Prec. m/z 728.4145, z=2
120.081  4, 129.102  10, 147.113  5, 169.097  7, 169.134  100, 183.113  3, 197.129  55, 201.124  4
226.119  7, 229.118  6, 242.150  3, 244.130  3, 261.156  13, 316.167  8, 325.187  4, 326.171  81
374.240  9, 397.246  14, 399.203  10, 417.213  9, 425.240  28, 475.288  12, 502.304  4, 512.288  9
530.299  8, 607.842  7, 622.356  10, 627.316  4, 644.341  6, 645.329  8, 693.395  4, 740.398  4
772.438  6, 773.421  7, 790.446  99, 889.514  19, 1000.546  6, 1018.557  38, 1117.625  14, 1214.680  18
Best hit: AGIPVEVPAFTLNK
Est. probability: 0.99
Chemical formula: C68H110N16O19 | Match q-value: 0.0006 | Order not shown by the fragments: A1-I3
Marked peaks: y1 at 147.113 | y2 at 261.156 | y3 at 374.240 | y4 at 475.288 | y5 at 622.356 | y6 at 693.395 | y7 at 790.446 | y8 at 889.514 | y9 at 1018.557 | y10 at 1117.625 | y11 at 1214.680 | y11^2+ at 607.842 | b3 at 242.150 | y1-H2O at 129.102 | y2-NH3 at 244.130 | y7-H2O at 772.438 | y7-NH3 at 773.421 | y9-H2O at 1000.546 | internal-PA at 169.097 | internal-PV-CO at 169.134 | internal-PV at 197.129 | internal-VE-CO at 201.124 | internal-VE at 229.118 | internal-PAF at 316.167 | internal-PVE at 326.171 | internal-PAFT at 417.213 | internal-PVEV at 425.240 | internal-PAFTL at 530.299 | internal-PAFTLN at 644.341 | immonium F at 120.081

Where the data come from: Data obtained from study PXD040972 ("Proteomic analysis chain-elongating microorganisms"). Recorded for this sample: organism: Clostridium kluyveri-dominated enrichment culture; material: cell pellet; medium: mineral medium. Digestion of the proteins employed trypsin. Run on Q Exactive, fragmented with HCD.